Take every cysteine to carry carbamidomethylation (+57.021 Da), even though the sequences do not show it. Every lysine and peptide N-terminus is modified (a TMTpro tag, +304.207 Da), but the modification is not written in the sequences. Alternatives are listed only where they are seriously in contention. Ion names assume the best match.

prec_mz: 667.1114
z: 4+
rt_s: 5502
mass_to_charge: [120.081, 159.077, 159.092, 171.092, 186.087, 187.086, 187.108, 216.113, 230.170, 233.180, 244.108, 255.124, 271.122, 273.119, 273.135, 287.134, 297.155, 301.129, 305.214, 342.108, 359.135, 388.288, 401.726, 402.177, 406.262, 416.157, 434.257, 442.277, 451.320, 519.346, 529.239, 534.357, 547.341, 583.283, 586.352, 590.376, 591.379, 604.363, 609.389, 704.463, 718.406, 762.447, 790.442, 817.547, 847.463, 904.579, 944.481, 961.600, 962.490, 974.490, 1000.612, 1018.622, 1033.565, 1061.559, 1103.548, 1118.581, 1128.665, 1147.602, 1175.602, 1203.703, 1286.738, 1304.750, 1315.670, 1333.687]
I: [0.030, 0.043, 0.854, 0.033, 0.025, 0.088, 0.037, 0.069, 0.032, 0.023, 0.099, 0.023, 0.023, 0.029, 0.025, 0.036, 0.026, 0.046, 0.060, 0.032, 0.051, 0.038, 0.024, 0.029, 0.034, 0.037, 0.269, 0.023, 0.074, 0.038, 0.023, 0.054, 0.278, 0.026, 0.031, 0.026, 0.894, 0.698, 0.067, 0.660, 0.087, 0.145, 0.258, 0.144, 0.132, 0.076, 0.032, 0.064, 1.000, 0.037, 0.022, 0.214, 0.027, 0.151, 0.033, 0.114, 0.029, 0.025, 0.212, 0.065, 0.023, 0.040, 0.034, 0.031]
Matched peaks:
y1 +K: 451.320
y2 +T[Dehydrated]: 534.357
y3 +G: 591.379
y4 +L: 704.463
y5 +I: 817.547
y6 +S: 904.579
y7 +G: 961.600
y8 +G: 1018.622
y10 +GQ: 1203.703
y11 +T: 1304.750
b1 +E: 434.257
b2 +I: 547.341
b3 +G: 604.363
b4 +W: 790.442
b5 +G: 847.463
b6 +D: 962.490
b7 +V: 1061.559
b8 +G: 1118.581
b9 +G: 1175.602
y8-H2O: 1000.612
y9-H2O: 1128.665
y11-H2O: 1286.738
b3-H2O: 586.352
b6-H2O: 944.481
a1: 406.262
a2: 519.346
a4: 762.447
a7: 1033.565
a9: 1147.602
internal TG: 159.077
internal GQ: 186.087
internal GW-CO: 216.113
internal GW: 244.108
internal TGQ: 287.134
internal GWG: 301.129
internal WGD: 359.135
internal GGWT: 402.177
internal GWGD: 416.157
immonium W: 159.092
tag ion: 305.214
Best hit: EIGWGDVGGWTGQGGSILGT[Dehydrated]K
Match confidence: strong, 90%
Theoretical neutral mass: 2664.4157 Da | Precursor error: +0.3 ppm | Matched intensity: 89% | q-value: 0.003 | Protein's organism: Rattus norvegicus | Neutral mass: 2664.416 Da | Order taken from the database: G12-Q13

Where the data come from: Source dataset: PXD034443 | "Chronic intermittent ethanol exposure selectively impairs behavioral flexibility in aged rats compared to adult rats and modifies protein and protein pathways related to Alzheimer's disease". Sample: Rattus norvegicus. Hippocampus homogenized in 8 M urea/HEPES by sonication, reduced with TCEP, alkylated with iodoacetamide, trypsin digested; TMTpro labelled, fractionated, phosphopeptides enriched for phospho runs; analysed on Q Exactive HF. Conditions of this sample: material: hippocampus; time: aged (70 weeks old at start); tmt mix: ethanol gavage and water gavage rats; fraction: 8. Digestion: trypsin. Source instrument: Q Exactive HF.